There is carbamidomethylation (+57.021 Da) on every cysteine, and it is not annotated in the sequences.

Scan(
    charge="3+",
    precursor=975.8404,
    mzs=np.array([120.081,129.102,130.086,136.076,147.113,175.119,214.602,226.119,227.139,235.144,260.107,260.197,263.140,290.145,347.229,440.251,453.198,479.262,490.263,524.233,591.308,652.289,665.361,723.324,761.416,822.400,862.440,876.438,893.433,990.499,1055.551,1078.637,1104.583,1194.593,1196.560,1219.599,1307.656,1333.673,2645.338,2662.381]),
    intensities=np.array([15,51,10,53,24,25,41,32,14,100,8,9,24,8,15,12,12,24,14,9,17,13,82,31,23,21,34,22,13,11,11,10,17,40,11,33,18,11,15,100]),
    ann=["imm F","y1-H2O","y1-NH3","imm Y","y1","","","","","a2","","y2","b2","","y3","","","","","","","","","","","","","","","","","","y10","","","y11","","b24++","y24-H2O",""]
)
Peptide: YVPFNLRDIAQGGFKDGEEISLESLK 0.60
Precursor neutral mass: 2924.499 Da

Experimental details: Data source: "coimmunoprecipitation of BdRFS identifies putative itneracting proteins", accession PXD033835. The sample was obtained from Brachypodium distachyon. Sample details: material: leaf; health: healthy; extract: co-immunoprecipitation eluate, in-gel trypsin digest. Proteolytic enzyme: trypsin. The instrument in this experiment was Q Exactive HF. Peaks come from MaxQuant's processed lists, in which most multiply charged fragments are given as 1+.